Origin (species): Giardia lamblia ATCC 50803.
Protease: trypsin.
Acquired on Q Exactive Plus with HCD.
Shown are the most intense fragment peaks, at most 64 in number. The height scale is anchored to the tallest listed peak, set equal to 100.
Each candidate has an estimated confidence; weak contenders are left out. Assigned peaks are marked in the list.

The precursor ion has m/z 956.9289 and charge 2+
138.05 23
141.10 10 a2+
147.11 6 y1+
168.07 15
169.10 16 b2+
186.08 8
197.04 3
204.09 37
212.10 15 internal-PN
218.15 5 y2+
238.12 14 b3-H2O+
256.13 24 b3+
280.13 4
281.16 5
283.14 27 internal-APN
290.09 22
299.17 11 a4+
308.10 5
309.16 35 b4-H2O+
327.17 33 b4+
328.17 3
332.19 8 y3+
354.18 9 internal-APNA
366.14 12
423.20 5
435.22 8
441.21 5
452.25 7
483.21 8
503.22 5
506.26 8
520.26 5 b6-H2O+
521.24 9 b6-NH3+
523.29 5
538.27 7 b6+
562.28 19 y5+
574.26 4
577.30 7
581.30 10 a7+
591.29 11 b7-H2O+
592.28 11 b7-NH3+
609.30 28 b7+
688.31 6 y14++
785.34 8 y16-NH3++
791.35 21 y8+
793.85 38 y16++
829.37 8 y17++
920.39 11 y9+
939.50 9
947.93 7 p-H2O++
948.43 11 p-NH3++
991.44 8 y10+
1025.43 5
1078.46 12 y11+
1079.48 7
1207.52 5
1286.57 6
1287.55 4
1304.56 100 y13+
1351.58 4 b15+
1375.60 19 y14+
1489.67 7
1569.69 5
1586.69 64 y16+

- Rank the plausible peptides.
  PASAPNAPESAEGGDTENAK
Probability correct: 0.99

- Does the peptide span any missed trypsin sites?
  Zero missed sites.

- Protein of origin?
  ATP-dependent RNA helicase (GL50803_0016887, A8BG90, Giardia intestinalis), residues 2 to 21.

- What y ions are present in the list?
  y1, y2, y3, y5, y8, y9, y10, y11, y13, y14, y16 and y17.